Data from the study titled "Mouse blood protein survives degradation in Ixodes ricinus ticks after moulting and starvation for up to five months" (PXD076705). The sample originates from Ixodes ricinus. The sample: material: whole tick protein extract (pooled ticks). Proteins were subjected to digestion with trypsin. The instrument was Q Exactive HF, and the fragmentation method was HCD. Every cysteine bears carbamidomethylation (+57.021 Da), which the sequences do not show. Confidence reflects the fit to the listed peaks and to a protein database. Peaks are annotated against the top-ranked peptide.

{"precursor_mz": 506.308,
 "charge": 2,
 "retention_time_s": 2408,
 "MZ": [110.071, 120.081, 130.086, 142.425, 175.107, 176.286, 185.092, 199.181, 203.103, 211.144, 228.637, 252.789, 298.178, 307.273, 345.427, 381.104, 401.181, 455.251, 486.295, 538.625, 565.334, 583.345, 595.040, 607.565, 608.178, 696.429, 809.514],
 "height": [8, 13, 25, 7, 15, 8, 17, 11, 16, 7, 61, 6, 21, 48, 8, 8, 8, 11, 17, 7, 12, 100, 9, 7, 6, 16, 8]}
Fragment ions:
y1-NH3 130.09
a2 175.11
b2-H2O 185.09
b2 203.10
int. LP 211.14
b3-H2O 298.18
y4 486.30
y5-H2O 565.33
y5 583.35
y6 696.43
y7 809.51
Putative peptide: TTILPPLEK
Estimated confidence: 0.99
Monoisotopic mass: 1010.6012 Da
Matched intensity: 53%
Backbone bonds with an ion: 4 of 8
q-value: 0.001
Stretches of unproven order: P6-K9